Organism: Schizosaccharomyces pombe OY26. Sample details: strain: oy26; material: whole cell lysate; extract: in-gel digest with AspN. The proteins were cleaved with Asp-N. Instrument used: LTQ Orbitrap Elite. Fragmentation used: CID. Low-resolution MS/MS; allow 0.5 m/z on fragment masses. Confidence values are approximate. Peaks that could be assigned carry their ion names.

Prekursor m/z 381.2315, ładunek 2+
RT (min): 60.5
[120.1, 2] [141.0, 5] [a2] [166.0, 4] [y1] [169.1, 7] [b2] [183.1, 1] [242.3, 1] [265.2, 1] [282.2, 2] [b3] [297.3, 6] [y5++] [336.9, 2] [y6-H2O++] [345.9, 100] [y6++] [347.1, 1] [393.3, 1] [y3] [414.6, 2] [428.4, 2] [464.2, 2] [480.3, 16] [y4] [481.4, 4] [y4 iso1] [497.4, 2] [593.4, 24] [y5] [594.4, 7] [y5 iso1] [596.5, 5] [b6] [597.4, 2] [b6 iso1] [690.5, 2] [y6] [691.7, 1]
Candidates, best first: {"APISKVF": "near certain, 99%"}
Molecular formula: C37H60N8O9 | Theoretical neutral mass: 760.4483 Da | Backbone bonds with an ion: 5 of 6 | Protein match: Glutathione reductase (pgr1, P78965) | Residues: 2-8 | Neutral mass: 760.448 Da